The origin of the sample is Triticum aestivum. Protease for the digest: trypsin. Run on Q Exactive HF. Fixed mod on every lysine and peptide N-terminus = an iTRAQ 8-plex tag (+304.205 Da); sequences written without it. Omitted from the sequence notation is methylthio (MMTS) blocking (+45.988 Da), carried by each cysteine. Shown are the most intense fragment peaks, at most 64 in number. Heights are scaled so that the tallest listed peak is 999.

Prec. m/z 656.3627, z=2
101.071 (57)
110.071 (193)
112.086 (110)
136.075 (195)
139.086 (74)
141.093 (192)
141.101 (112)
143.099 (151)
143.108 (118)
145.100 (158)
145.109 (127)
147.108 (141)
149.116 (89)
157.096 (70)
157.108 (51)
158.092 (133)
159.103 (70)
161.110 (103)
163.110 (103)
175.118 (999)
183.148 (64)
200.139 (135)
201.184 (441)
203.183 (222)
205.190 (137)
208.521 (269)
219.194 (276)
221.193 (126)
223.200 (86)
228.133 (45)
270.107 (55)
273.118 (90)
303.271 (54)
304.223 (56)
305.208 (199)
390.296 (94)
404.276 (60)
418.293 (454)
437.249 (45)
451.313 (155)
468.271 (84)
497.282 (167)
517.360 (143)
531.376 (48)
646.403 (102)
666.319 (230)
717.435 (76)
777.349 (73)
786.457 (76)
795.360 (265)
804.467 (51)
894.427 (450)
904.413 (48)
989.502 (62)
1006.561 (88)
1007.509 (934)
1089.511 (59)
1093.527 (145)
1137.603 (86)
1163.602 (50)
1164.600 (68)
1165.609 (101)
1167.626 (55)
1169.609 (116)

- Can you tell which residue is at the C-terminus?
  Arginine, written R.

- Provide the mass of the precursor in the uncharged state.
  In daltons, 1310.711, from (m/z − 1.00728) × 2.

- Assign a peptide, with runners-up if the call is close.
  - LVEASFADR: confident, 99%

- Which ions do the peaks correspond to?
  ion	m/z
R-NH3 immonium	112.086
y(1)-H2O	157.108
y(1)-NH3	158.092
y(1)	175.118
y(2)-NH3	273.118
intact tag	305.208
a(1)	390.296
b(1)	418.293
b(2)	517.360
b(3)	646.403
y(6)	666.319
b(4)	717.435
y(7)-H2O	777.349
b(5)-H2O	786.457
y(7)	795.360
b(5)	804.467
y(8)	894.427
b(8)	1137.603

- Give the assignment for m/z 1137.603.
  The ion at m/z 1137.603 is b(8), corresponding to the first 8 residues (LVEASFAD), charge 1+.

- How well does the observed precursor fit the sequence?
  The computed m/z is 656.3641; the error is therefore -2.2 ppm.

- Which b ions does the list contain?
  b1, b2, b3, b4, b5 and b8.